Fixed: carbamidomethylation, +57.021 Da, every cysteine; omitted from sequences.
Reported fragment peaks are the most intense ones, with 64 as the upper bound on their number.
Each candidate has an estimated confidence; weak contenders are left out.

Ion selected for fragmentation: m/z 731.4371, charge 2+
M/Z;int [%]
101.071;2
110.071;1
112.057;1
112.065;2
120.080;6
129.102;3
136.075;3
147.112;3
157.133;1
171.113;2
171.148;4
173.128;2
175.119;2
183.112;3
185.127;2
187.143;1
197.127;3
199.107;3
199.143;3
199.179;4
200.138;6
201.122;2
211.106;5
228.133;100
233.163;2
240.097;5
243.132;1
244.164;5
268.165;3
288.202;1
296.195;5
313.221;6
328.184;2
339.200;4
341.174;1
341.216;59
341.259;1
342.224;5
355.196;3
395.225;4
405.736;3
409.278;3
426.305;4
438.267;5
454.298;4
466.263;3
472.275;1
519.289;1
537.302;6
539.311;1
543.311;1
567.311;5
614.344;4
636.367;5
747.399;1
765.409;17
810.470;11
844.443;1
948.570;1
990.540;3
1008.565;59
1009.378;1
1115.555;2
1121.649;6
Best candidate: LNIIPTPVAAVEPK (confident, 99%)
Modified residues: none | Formula: C68H116N16O19 | Explained intensity: 76% | From protein: Poly [ADP-ribose] polymerase (DDB_G0289141, Q54HY5) | Location: 698-711 | Taxon: Dictyostelium discoideum | Neutral mass: 1460.860 Da | Residues the ladder does not order: L1-N2, P5-T6, P7-V8, V11-E12
Assignments:
147.112: y1
244.164: y2
472.275: y4
543.311: y5
614.344: y6
810.470: y8
405.736: y8(2+)
1008.565: y10
1121.649: y11
228.133: b2
341.216: b3
454.298: b4
129.102: y1-H2O
355.196: y3-H2O
211.106: b2-NH3
200.138: a2
313.221: a3
426.305: a4
171.113: VA internal
197.127: PV internal
199.107: PT internal
268.165: PVA internal
339.200: PVAA internal
395.225: PTPV internal
438.267: NIIP internal
466.263: PTPVA internal
537.302: PTPVAA internal
567.311: PVAAVE internal

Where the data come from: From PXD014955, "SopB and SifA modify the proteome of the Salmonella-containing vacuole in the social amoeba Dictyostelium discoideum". Organisms in this study: Dictyostelium discoideum and Salmonella enterica subsp. enterica serovar Typhimurium str. 14028S. Recorded for this sample: fraction: gel slice 2. Protease: trypsin. Spectra were recorded on Q Exactive using HCD fragmentation.